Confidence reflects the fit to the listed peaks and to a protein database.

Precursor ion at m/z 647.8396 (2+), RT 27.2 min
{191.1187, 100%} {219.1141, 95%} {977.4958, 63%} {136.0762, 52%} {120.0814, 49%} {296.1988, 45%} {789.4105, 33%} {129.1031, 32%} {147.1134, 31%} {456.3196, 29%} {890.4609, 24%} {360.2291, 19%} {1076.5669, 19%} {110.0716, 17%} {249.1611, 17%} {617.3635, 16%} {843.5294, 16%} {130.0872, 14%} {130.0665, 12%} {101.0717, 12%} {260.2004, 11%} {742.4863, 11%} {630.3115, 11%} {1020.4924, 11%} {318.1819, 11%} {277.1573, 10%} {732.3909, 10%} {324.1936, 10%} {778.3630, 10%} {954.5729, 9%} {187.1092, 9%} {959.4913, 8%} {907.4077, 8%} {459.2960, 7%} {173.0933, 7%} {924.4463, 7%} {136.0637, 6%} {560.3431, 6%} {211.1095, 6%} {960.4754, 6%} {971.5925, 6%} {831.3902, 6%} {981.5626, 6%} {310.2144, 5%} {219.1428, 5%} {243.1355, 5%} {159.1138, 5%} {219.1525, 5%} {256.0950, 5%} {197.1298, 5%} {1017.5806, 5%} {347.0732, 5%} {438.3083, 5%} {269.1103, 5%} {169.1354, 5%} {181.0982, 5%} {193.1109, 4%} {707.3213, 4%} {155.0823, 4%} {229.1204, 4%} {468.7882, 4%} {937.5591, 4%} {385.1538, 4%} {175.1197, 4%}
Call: AFVSTGDGTVNVK (confident, 99%)
Chemical formula: C56H91N15O20
Precursor mass error: +6.3 ppm
Matched intensity: 56%
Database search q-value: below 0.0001
Protein match: Mitochondrial escape protein 2 (YME2, P32843)
Organism: Saccharomyces cerevisiae
Precursor neutral mass: 1293.665 Da
Matched peaks:
120.0814 → immonium F
129.1031 → y1-H2O
130.0872 → y1-NH3
147.1134 → y1
159.1138 → internal VS-CO
187.1092 → internal VS
191.1187 → a2
219.1141 → b2
318.1819 → b3
360.2291 → y3
459.2960 → y4
560.3431 → y5
617.3635 → y6
732.3909 → y7
789.4105 → y8
890.4609 → y9
959.4913 → y10-H2O
960.4754 → y10-NH3
977.4958 → y10
1076.5669 → y11

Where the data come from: Sample: Saccharomyces cerevisiae. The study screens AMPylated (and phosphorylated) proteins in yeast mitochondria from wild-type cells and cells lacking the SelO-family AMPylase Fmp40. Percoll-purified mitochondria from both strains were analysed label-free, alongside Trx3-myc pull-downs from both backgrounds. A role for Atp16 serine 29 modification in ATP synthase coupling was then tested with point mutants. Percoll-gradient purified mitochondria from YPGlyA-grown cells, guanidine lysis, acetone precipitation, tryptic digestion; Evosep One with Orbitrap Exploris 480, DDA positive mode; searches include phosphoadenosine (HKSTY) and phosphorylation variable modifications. Experimental condition: material: mitochondria; genotype: fmp40 deletion; method: Orbitrap Exploris 480, DDA positive mode. Cleaved with trypsin. Method used for fragmentation: HCD.